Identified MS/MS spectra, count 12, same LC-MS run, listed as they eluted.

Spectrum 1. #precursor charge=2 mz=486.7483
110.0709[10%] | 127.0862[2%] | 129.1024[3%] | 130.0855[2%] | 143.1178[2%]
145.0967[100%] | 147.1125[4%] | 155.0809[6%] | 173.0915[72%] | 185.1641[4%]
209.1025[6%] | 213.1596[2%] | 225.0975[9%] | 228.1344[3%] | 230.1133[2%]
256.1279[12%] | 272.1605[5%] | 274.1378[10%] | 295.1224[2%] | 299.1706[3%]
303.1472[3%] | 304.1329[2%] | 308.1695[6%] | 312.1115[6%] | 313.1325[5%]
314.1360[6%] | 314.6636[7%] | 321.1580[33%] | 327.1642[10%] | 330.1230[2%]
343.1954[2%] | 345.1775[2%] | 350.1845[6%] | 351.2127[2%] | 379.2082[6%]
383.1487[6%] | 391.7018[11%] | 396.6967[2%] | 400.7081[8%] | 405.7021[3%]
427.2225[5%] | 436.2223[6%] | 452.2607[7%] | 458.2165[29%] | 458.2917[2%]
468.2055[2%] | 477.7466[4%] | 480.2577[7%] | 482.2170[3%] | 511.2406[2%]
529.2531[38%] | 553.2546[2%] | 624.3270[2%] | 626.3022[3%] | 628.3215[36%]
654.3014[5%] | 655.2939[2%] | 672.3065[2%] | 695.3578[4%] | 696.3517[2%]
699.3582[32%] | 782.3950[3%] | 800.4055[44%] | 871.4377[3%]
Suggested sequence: TATAVAHC[+71.0371]K
Probability: 0.90
From protein: Small ribosomal subunit protein uS9 (RPS16, P62249); Location: 18-26; Taxon: Homo sapiens
Ions assigned:
145.0967: a2
173.0915: b2
800.4055: y7
529.2531: y4
628.3215: y5
321.1580: y2
699.3582: y6
458.2165: y3
256.1279: b3-H2O
391.7018: y7-H2O++
110.0709: immonium H
274.1378: b3
327.1642: b4-H2O
400.7081: y7++
314.6636: y5++
308.1695: internal-VAH
312.1115: internal-HC[+71.0371]
155.0809: b2-H2O
383.1487: internal-AHC[+71.0371]
209.1025: internal-AH
436.2223: y8++
379.2082: internal-AVAH
350.1845: y6++
427.2225: y8-H2O++
272.1605: internal-TAV
147.1125: y1
477.7466: precursor-H2O++
782.3950: y7-H2O
129.1024: y1-H2O
482.2170: internal-VAHC[+71.0371]
871.4377: y8
303.1472: y2-H2O
345.1775: b4
343.1954: internal-ATAV
304.1329: y2-NH3
511.2406: y4-H2O
130.0855: y1-NH3

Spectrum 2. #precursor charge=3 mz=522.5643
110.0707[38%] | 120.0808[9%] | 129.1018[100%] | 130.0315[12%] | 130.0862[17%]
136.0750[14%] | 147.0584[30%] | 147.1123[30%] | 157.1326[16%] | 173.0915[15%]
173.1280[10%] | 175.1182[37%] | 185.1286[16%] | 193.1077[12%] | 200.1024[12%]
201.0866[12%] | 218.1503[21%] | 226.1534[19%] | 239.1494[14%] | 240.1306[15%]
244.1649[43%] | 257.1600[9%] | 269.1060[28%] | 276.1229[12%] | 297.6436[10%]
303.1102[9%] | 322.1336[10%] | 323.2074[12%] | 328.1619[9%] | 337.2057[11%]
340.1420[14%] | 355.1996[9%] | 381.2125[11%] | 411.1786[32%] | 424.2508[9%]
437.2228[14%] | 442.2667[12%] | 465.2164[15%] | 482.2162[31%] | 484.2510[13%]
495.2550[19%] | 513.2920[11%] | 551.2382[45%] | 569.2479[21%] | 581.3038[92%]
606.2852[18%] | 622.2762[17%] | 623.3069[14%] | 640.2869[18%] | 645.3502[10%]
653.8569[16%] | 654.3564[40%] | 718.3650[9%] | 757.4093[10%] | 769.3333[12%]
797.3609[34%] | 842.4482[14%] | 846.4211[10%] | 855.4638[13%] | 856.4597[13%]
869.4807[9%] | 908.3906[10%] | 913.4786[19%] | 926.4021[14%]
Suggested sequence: HMAAASAEC[+71.0371]QNYAK
Probability: 0.90
From protein: Ribosome-binding protein 1 (RRBP1, Q9P2E9); Location: 1208-1221; Taxon: Homo sapiens
Ions assigned:
129.1018: y1-H2O
551.2382: b6-H2O
110.0707: immonium H
797.3609: y6
411.1786: b4
482.2162: b5
147.1123: y1
269.1060: b2
218.1503: y2
569.2479: b6
495.2550: y4
640.2869: b7
606.2852: y5-NH3
130.0862: y1-NH3
622.2762: b7-H2O
136.0750: immonium Y
623.3069: y5
340.1420: b3
926.4021: y7
769.3333: b8
276.1229: b6-H2O++
381.2125: y3
322.1336: b3-H2O
908.3906: y7-H2O

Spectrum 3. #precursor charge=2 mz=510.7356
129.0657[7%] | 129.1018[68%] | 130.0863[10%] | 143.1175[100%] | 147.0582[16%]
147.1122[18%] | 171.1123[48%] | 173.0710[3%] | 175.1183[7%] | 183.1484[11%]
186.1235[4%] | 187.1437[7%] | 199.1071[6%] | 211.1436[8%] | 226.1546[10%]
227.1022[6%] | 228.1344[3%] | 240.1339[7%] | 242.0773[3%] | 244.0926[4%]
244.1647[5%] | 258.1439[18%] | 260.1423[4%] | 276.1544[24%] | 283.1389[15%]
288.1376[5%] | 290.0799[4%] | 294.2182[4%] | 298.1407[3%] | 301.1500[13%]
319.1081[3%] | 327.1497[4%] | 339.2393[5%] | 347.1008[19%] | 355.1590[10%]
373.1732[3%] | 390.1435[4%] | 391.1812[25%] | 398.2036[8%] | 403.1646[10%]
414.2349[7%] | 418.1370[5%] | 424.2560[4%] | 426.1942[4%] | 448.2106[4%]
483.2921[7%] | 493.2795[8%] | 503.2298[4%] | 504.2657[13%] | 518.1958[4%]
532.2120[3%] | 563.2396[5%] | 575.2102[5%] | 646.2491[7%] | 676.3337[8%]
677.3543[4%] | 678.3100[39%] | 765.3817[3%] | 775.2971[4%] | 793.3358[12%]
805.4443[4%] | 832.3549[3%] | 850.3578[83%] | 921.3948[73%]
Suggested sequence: VAGDC[+71.0371]LDEK
Probability: 0.90
From protein: Leucine-rich repeat-containing protein 59 (LRRC59, Q96AG4); Location: 127-135; Taxon: Homo sapiens
Ions assigned:
143.1175: a2
850.3578: y7
921.3948: y8
129.1018: y1-H2O
171.1123: b2
678.3100: y5
391.1812: y3
276.1544: y2
347.1008: internal-GDC[+71.0371]
258.1439: y2-H2O
147.1122: y1
504.2657: y4
793.3358: y6
403.1646: internal-DC[+71.0371]L
130.0863: y1-NH3
129.0657: internal-AG
288.1376: internal-C[+71.0371]L
418.1370: internal-AGDC[+71.0371]
244.0926: internal-AGD
290.0799: internal-DC[+71.0371]
260.1423: internal-C[+71.0371]L-CO
373.1732: y3-H2O
228.1344: b3
832.3549: y7-H2O

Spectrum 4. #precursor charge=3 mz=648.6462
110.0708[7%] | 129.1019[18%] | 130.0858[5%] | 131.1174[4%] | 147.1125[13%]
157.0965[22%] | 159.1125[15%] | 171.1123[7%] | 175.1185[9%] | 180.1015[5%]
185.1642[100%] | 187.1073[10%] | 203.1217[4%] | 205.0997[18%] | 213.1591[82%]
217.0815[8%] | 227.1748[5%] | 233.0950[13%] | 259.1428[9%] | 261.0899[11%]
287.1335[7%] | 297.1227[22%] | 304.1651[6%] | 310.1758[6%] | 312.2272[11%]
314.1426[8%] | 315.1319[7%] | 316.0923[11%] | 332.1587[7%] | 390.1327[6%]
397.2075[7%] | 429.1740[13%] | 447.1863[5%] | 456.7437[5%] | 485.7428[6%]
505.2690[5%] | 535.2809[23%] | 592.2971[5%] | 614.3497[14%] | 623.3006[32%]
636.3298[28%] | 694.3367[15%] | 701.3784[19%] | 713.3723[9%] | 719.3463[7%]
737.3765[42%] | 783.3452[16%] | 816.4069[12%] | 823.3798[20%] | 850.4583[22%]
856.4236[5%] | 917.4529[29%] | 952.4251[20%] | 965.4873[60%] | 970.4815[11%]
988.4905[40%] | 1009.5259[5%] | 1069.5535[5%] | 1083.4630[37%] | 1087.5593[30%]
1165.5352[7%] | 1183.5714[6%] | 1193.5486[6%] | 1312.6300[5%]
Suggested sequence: TMSAQIEGGVHGLHSYEK
Probability: 0.90
Chemical formula: C83H130N24O28S; Cleavages seen: 8 of 17; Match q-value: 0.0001; From protein: Inosine-5'-monophosphate dehydrogenase 1 (IMPDH1, P20839); Location: 494-511; Taxon: Homo sapiens
Ions assigned:
535.2809: y9++
205.0997: a2
129.1019: y1-H2O
147.1125: y1
233.0950: b2
970.4815: y8
713.3723: y13++
332.1587: y5++
110.0708: immonium H
1183.5714: y11
485.7428: y8++
856.4236: y16++
130.0858: y1-NH3
1069.5535: y9
592.2971: y11++
1312.6300: y12

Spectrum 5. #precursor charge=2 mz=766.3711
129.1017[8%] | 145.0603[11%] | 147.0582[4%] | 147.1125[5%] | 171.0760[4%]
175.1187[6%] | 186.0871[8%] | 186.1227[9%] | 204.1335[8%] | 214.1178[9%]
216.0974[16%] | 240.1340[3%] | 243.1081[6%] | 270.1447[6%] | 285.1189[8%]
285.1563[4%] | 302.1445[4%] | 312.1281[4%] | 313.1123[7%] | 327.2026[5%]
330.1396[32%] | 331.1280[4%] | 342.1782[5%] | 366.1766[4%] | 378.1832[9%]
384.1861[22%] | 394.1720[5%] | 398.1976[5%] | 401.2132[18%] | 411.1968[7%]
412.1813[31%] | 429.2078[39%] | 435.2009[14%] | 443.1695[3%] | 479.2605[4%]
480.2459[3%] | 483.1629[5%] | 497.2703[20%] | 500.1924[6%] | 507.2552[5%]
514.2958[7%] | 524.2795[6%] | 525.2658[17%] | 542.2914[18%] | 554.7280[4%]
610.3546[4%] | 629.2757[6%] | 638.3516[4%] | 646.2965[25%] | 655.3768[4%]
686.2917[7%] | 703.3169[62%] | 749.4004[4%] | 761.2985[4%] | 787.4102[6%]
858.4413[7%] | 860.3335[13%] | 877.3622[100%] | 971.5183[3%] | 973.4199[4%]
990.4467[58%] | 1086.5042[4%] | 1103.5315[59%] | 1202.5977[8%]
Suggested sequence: SGANVLIC[+71.0371]GPNGC[+71.0371]GK
Probability: 0.90
From protein: ATP-binding cassette sub-family D member 3 (ABCD3, P28288); Location: 465-479; Taxon: Homo sapiens
Ions assigned:
877.3622: y8
703.3169: y7
1103.5315: y10
990.4467: y9
429.2078: b5
330.1396: b4
412.1813: b5-NH3
646.2965: y6
401.2132: a5
542.2914: b6
525.2658: b6-NH3
216.0974: b3
435.2009: y4
860.3335: y8-NH3
145.0603: b2
378.1832: y3
186.1227: y2-H2O
214.1178: internal-NV
1202.5977: y11
129.1017: y1-H2O
186.0871: internal-AN
204.1335: y2
686.2917: y7-NH3
514.2958: a6
313.1123: b4-NH3
411.1968: b5-H2O
243.1081: internal-GAN
500.1924: internal-PNGC[+71.0371]G
629.2757: y6-NH3
524.2795: b6-H2O
327.2026: internal-NVL
342.1782: internal-GANV
147.1125: y1
655.3768: b7
285.1563: internal-ANV
302.1445: a4
312.1281: b4-H2O
973.4199: y9-NH3
1086.5042: y10-NH3
638.3516: b7-NH3
443.1695: internal-C[+71.0371]GPN

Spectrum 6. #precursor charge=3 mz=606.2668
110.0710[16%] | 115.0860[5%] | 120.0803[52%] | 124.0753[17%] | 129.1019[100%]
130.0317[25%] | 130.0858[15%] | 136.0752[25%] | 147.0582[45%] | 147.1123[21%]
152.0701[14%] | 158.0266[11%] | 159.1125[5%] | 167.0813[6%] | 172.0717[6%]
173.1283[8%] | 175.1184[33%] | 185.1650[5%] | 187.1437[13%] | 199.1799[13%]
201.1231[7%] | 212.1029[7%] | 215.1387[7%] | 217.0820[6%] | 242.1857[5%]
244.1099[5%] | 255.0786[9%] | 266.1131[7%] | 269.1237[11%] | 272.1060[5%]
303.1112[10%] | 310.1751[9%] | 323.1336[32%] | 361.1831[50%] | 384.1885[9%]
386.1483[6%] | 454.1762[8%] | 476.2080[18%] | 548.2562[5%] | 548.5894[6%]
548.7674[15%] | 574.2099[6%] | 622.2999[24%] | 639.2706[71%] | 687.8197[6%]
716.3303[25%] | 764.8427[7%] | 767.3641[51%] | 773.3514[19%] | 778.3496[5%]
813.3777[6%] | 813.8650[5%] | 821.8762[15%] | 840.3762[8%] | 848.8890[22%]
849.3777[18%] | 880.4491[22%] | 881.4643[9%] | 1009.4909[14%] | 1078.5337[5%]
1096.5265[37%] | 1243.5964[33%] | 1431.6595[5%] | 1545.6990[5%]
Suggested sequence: C[+71.0371]PNGMFSEIKYDGER
Probability: 0.90
From protein: DNA ligase 3 (LIG3, P49916); Location: 499-513; Taxon: Homo sapiens
Ions assigned:
639.2706: y5
120.0803: immonium F
767.3641: y6
361.1831: y3
147.0582: a1
1096.5265: y9
1243.5964: y10
175.1184: y1
136.0752: immonium Y
716.3303: y12++
622.2999: y10++
880.4491: y7
773.3514: y13++
476.2080: y4
821.8762: y14++
548.7674: y9++
1009.4909: y8
269.1237: internal-PNG
303.1112: internal-NGM
384.1885: y6++
764.8427: y13-NH3++
212.1029: internal-PN
548.5894: y14+++ 13C
217.0820: internal-SE
172.0717: internal-NG
386.1483: b3
574.2099: b5
687.8197: y11++
1431.6595: y12
272.1060: b2
244.1099: a2
242.1857: internal-IK
548.2562: y14+++
1545.6990: y13

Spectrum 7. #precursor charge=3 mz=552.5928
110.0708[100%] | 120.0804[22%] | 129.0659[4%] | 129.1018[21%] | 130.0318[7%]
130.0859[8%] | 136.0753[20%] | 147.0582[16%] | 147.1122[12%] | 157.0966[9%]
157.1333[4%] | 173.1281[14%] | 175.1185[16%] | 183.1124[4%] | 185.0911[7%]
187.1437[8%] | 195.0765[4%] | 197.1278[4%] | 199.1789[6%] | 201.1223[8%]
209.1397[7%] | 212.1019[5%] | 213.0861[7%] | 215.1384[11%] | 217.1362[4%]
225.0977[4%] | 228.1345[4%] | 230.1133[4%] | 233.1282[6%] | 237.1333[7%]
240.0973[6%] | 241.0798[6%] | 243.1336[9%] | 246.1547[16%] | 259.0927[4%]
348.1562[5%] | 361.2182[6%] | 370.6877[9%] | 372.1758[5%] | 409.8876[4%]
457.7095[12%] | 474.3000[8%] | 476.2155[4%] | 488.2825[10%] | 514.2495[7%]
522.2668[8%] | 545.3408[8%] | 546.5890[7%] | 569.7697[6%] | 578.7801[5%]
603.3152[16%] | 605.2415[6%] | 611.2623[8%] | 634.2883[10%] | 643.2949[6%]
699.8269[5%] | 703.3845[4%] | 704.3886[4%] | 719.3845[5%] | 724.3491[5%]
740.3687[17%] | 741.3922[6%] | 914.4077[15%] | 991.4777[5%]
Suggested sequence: QELEEIC[+71.0371]HDLEAR
Probability: 0.90
From protein: Myosin-9 (MYH9, P35579); Location: 911-923; Taxon: Homo sapiens
Ions assigned:
110.0708: immonium H
740.3687: y6
603.3152: y5
175.1185: y1
246.1547: y2
914.4077: y7
457.7095: y7++
215.1384: internal-EL-CO
488.2825: y4
634.2883: y10-H2O++
370.6877: y6++
243.1336: internal-EL
611.2623: b5-H2O
546.5890: precursor-H2O+++
514.2495: y8++
643.2949: y10++
569.7697: y9-H2O++
241.0798: b2-NH3
240.0973: b2-H2O
372.1758: internal-ELE
724.3491: b6-H2O
699.8269: y11++
578.7801: y9++
259.0927: internal-EE
230.1133: a2

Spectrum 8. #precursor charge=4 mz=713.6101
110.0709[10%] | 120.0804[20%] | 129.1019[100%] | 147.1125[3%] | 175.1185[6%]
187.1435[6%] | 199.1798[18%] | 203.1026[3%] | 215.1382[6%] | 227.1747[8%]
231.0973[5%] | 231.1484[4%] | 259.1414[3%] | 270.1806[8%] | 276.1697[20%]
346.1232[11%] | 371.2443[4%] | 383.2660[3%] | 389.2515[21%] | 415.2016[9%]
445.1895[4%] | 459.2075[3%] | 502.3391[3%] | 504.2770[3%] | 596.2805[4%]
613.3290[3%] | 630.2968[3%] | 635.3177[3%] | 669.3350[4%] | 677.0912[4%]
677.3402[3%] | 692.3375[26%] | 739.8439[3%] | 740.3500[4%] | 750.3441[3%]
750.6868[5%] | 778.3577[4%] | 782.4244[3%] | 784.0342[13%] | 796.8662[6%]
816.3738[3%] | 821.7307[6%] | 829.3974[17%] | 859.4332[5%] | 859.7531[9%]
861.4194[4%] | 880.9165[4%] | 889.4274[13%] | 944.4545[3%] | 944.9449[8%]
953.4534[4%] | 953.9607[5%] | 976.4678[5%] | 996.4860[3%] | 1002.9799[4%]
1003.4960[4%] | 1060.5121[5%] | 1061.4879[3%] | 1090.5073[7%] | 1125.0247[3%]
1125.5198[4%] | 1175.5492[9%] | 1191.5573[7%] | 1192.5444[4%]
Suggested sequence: FKLITEDVQGKNC[+71.0371]LTNFHGMDLTR
Probability: 0.90
From protein: Small ribosomal subunit protein eS1 (RPS3A, P61247); Location: 84-107; Taxon: Homo sapiens
Ions assigned:
692.3375: y6
389.2515: b3
120.0804: immonium F
276.1697: b2
199.1798: internal-LI-CO
829.3974: y7
784.0342: y20+++
889.4274: y15++
346.1232: internal-TED
110.0709: immonium H
415.2016: y7++
1175.5492: y20++
944.9449: y16-NH3++
227.1747: internal-LI
1191.5573: y10
1090.5073: y9
187.1435: internal-IT-CO
175.1185: y1
821.7307: b21+++
796.8662: y13++
215.1382: internal-IT
976.4678: y8
1060.5121: y18++
859.4332: b22+++
953.9607: y16++ 13C
231.0973: internal-TE
1125.5198: y19++ 13C
371.2443: b3-H2O
880.9165: y15-NH3++
740.3500: y12++ 13C
1003.4960: b17-NH3++
1002.9799: y17++
596.2805: y10++
445.1895: internal-TEDV
953.4534: y16++
739.8439: y12++
259.1414: b2-NH3
635.3177: y5
750.3441: y19+++
944.4545: y16-H2O++
459.2075: internal-ITED
203.1026: internal-TE-CO
502.3391: b4
504.2770: y4
1125.0247: y19++

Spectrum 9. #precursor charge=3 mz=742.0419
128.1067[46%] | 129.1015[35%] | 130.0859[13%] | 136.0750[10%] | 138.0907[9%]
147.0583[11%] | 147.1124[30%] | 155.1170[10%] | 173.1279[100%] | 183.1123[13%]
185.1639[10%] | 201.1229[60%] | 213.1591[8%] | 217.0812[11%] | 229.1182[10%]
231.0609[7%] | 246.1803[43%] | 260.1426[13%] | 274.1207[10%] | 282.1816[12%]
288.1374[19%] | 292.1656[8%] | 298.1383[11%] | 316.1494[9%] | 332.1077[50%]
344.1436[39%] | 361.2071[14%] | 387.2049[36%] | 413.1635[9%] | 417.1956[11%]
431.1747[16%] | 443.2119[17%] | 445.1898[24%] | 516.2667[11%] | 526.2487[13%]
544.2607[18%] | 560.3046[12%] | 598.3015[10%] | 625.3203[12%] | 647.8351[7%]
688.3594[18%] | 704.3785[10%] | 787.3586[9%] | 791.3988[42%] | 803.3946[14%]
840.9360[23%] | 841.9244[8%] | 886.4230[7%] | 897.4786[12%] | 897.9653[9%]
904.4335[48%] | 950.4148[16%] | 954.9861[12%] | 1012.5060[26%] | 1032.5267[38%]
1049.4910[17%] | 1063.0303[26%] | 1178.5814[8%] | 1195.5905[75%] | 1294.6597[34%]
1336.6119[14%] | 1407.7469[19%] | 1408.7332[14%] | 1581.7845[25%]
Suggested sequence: VTDDLVC[+71.0371]LVYKTDQAQDVK
Probability: 0.90
From protein: Signal recognition particle 9 kDa protein (SRP9, P49458); Location: 42-60; Taxon: Homo sapiens
Ions assigned:
173.1279: a2
1195.5905: y10
201.1229: b2
332.1077: internal-TDD
904.4335: y8
246.1803: y2
791.3988: y13++
344.1436: internal-DDL
1032.5267: y9
387.2049: internal-LVC[+71.0371]
129.1015: y1-H2O
1294.6597: y11
147.1124: y1
1012.5060: y17++
1063.0303: y18++
1581.7845: y13
445.1898: internal-TDDL
840.9360: y14++
288.1374: internal-C[+71.0371]L
1407.7469: y12
688.3594: y6
544.2607: b5
443.2119: internal-DDLV
431.1747: b4
803.3946: y7
361.2071: y3
526.2487: b5-H2O
130.0859: y1-NH3
183.1123: b2-H2O
260.1426: internal-C[+71.0371]L-CO
560.3046: y5
897.4786: y15++
625.3203: b6-H2O
954.9861: y16++
298.1383: b3-H2O
516.2667: a5
217.0812: internal-TD
704.3785: y12++
274.1207: internal-VC[+71.0371]
598.3015: y10++
229.1182: internal-DL
136.0750: immonium Y
185.1639: internal-LV-CO
316.1494: b3
413.1635: b4-H2O
213.1591: internal-LV
292.1656: internal-YK
647.8351: y11++
886.4230: y8-H2O
231.0609: internal-DD

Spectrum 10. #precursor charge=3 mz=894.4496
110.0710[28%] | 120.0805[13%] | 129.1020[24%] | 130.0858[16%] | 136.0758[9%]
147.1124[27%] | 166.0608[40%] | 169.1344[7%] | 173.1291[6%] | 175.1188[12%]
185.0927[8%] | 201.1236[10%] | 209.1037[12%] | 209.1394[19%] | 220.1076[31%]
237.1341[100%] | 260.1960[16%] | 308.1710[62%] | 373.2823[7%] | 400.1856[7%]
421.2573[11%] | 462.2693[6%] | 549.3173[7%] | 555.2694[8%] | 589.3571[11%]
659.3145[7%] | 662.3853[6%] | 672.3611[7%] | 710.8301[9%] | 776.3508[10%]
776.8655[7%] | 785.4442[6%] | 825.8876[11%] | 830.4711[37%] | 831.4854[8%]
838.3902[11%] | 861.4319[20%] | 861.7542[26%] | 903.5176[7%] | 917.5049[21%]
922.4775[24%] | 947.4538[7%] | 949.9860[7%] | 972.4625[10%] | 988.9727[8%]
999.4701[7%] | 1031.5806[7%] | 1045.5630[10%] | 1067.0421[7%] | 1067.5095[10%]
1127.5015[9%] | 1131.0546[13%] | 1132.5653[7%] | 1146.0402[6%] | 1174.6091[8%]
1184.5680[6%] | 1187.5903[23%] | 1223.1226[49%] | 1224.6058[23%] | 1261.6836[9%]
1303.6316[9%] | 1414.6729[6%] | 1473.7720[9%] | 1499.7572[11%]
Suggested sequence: VHAIQC[+71.0371]DVRDPDMVQNTVSELIK
Probability: 0.90
From protein: 2,4-dienoyl-CoA reductase [(3E)-enoyl-CoA-producing], mitochondrial (DECR1, Q16698); Location: 111-133; Taxon: Homo sapiens
Ions assigned:
237.1341: b2
308.1710: b3
1223.1226: y21++
110.0710: immonium H
147.1124: y1
129.1020: y1-H2O
922.4775: y16++
1187.5903: y20++
861.4319: y22+++
209.1394: a2
260.1960: y2
130.0858: y1-NH3
1131.0546: y19++
209.1037: internal-HA
589.3571: y5
825.8876: b14++
838.3902: b7
421.2573: b4
201.1236: internal-TV
776.3508: b13++
1261.6836: y11
710.8301: b12++
1473.7720: y13
903.5176: y8
373.2823: y3
1031.5806: y9
549.3173: b5
173.1291: internal-TV-CO
1146.0402: b20-H2O++

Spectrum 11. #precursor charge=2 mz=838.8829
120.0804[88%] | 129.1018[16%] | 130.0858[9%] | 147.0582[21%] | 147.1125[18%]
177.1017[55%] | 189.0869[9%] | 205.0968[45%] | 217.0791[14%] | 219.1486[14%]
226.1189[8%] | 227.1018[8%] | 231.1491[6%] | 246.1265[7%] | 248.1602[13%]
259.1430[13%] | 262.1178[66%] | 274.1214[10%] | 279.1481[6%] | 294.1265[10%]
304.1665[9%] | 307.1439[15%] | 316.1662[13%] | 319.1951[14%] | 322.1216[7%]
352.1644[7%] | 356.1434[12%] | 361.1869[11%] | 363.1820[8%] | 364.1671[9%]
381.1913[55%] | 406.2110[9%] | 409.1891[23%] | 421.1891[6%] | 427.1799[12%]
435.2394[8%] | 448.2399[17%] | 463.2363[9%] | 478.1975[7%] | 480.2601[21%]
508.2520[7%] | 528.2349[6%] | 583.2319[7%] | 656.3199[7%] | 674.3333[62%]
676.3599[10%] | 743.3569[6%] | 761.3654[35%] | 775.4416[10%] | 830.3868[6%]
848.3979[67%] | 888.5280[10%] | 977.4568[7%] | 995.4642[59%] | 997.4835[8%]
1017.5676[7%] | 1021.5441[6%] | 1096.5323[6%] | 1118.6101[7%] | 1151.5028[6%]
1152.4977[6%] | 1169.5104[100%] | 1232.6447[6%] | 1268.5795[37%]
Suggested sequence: GFGFVC[+71.0371]FSSPEEATK
Probability: 0.90
Ions assigned:
1169.5104: y10
120.0804: immonium F
848.3979: y8
262.1178: b3
674.3333: y6
995.4642: y9
381.1913: a4
177.1017: a2
205.0968: b2
1268.5795: y11
761.3654: y7
409.1891: b4
480.2601: a5
147.1125: y1
448.2399: y4
129.1018: y1-H2O
319.1951: y3
248.1602: y2
356.1434: internal-PEE
427.1799: internal-PEEA
274.1214: internal-VC[+71.0371]
294.1265: internal-C[+71.0371]F-CO
304.1665: internal-GFV
130.0858: y1-NH3
227.1018: internal-PE
977.4568: y9-H2O
656.3199: y6-H2O
322.1216: internal-C[+71.0371]F
508.2520: b5
352.1644: internal-FGF
246.1265: internal-VC[+71.0371]-CO
1152.4977: y10-H2O 13C
1151.5028: y10-H2O
421.1891: internal-FVC[+71.0371]
743.3569: y7-H2O

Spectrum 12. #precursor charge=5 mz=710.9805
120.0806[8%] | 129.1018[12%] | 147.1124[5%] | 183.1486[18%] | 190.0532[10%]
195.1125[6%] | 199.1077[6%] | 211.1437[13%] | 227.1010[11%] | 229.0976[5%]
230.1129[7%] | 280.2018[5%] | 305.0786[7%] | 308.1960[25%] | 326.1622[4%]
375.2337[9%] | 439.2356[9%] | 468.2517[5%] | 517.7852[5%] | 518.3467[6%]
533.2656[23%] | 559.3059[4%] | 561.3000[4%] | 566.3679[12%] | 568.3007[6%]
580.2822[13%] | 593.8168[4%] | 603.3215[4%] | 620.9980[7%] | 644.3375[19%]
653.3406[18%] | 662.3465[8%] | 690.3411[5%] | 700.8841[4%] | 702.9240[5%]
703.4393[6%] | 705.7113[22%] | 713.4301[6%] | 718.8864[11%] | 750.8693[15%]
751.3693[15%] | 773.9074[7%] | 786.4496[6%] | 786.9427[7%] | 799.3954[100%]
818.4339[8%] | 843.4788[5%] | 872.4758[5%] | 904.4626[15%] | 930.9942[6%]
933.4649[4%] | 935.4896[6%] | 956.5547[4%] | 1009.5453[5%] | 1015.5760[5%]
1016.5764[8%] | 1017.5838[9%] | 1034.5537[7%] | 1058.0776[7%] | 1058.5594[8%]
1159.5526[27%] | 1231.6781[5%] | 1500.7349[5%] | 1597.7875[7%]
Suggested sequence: EKEQHVALVTSTLPPLPLPPMLPEDKEADSLR
Probability: 0.98
Chemical formula: C158H260N40O50S; Cleavages seen: 16 of 31; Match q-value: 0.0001; From protein: Cyclin-dependent kinase 13 (CDK13, Q14004); Location: 595-626; Taxon: Homo sapiens
Ions assigned:
799.3954: y14++
1159.5526: y10
308.1960: internal-LPP
533.2656: y14+++
705.7113: y19+++
653.3406: b12-H2O++
183.1486: internal-LP-CO
904.4626: y16++
751.3693: b6
750.8693: y13++
211.1437: internal-LP
580.2822: y10++
718.8864: b13++
227.1010: internal-PE
439.2356: internal-LPPM
375.2337: y3
662.3465: b12++
818.4339: y7
1034.5537: b9
1597.7875: y14
568.3007: b10++
935.4896: b8
199.1077: internal-PE-CO
195.1125: internal-PP
690.3411: y6
1009.5453: y18++
517.7852: b9++
229.0976: internal-PM
468.2517: b8++
872.4758: b16++
1500.7349: y13
559.3059: b10-H2O++
603.3215: y16+++
933.4649: y8
561.3000: y5

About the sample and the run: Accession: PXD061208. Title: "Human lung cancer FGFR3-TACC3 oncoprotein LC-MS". The sample under study is from Homo sapiens. RIPA lysis, anti-FLAG M2 bead immunoprecipitation, FASP trypsin digestion; nanoLC (C18, 60 min gradient) on Orbitrap Exploris 480 with FAIMS (-40/-60 V), DDA HCD, label-free. Proteolysis was carried out with trypsin. MS instrument: Orbitrap Exploris 480 | fragmentation: HCD.